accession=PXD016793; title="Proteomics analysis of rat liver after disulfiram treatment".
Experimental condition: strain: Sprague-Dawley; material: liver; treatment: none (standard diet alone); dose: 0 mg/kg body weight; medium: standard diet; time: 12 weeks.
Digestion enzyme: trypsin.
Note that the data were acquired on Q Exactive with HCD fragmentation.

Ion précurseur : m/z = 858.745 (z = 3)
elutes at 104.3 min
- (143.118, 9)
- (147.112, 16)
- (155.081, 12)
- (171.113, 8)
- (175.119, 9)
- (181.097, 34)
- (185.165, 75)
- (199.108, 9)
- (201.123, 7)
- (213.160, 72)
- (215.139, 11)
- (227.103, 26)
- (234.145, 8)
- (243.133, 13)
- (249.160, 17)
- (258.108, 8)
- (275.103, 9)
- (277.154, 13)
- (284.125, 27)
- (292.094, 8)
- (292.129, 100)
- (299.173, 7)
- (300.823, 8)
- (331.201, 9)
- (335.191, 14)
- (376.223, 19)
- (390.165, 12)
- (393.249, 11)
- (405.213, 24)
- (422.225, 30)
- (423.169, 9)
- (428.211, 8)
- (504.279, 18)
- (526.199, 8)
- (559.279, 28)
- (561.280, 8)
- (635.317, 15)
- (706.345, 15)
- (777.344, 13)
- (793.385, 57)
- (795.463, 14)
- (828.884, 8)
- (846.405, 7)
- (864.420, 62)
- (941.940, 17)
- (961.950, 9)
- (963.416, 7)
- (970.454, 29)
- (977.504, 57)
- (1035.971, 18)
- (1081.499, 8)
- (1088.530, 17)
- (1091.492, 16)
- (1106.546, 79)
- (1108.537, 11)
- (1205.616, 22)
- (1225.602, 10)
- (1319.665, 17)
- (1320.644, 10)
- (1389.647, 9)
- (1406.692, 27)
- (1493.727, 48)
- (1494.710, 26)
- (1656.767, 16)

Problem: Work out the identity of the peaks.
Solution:
147.112,y1
155.081,int GP
185.165,a2
199.108,int PE-CO
213.160,b2
215.139,int EL-CO
227.103,int PE
234.145,y2
243.133,int EL
249.160,int LY-CO
277.154,int LY
284.125,int GPE
292.129,int YQ
335.191,y3
376.223,b3
390.165,int PEY
405.213,int LYQ
422.225,y4
423.169,int YQM
504.279,b4
559.279,y5
635.317,b5
706.345,y6
793.385,y7
828.884,y15^2+
846.405,y8-H2O
864.420,y8
941.940,y17^2+
961.950,y18-NH3^2+
970.454,y18^2+
977.504,y9
1035.971,y19^2+
1081.499,b9
1088.530,y10-H2O
1091.492,y20-NH3^2+
1106.546,y10
1205.616,y11
1319.665,y12
1389.647,y13-NH3
1406.692,y13
1493.727,y14
1656.767,y15

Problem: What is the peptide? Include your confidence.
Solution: VLYQMGPEYSSNVELASFHSTSK (confident, 99%)

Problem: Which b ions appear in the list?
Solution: b2, b3, b4, b5 and b9.

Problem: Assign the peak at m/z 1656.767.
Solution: Peak at m/z 1656.767, assigned y15: the last 15 residues (YSSNVELASFHSTSK), charge 1+.

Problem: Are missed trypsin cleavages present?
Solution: The peptide contains none.

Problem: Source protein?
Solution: alanine transaminase (Gpt2, Q7TP13), residues 390 to 412; the same sequence is also encoded elsewhere (other genes: 1).